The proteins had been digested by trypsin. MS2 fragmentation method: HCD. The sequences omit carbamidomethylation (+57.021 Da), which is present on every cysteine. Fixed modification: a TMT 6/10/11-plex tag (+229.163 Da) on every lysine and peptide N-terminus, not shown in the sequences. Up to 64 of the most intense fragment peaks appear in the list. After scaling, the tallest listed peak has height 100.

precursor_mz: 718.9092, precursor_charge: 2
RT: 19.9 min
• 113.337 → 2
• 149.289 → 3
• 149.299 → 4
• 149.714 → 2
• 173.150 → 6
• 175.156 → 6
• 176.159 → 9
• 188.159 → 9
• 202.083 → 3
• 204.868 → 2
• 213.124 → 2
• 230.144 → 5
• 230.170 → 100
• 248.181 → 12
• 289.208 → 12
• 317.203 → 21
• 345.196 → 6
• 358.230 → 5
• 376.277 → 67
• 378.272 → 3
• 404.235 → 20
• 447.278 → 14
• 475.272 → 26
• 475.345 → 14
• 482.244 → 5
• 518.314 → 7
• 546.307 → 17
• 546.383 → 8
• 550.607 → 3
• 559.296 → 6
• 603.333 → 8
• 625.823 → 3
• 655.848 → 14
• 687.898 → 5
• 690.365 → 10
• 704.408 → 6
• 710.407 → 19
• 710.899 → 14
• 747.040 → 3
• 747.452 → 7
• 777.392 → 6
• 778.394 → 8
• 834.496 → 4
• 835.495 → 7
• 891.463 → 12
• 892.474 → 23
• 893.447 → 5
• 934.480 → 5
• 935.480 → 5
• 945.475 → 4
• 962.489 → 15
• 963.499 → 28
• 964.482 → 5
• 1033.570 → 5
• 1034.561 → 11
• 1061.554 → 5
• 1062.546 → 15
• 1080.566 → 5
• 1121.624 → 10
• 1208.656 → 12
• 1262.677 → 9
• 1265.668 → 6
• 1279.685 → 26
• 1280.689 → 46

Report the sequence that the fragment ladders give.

A neutral mass of 1435.804 Da follows from the precursor at m/z 718.9092 with charge 2+.

We read the y series from the C-terminus, starting from water plus a proton (19.018):
y1 376.277: +357.259 = K(+229.16)
y2 475.345: +99.068 = V
y3 546.383: +71.038 = A
y5 747.452: +201.069 = a mass that would fit N + S
y6 834.496: +87.044 = S
Whole peptide (MH+) minus the last y ion: 602.32 = a gap, not read here

b ladder from the N-terminus, baseline proton = 1.007:
b1 317.203: +316.196 = S with the terminal +229.16
b2 404.235: +87.032 = S
b3 475.272: +71.037 = A
b4 546.307: +71.035 = A
b5 603.333: +57.026 = G
b6 690.365: +87.032 = S
b7 777.392: +87.027 = S
b9 962.489: +185.097 = a mass that would fit A + N, or G + Q
b10 1061.554: +99.065 = V
Interval from the last b ion to the full peptide (MH+ less H2O): 357.25 = K(+229.16)

The complement of y 546.383 lies 114.04 from b 777.392: N

Result: SSAAGSSNAVK, 1435.804 Da (calculated).

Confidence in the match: 99%
Marked peaks:
* 230.170 = cleaved tag
* 289.208 = a1
* 317.203 = b1
* 376.277 = y1
* 404.235 = b2
* 447.278 = a3
* 475.272 = b3
* 475.345 = y2
* 518.314 = a4
* 546.307 = b4
* 546.383 = y3
* 603.333 = b5
* 690.365 = b6
* 710.407 = p-NH3²⁺
* 747.452 = y5
* 777.392 = b7
* 834.496 = y6
* 934.480 = a9
* 935.480 = a9+i
* 962.489 = b9
* 1033.570 = y9
* 1061.554 = b10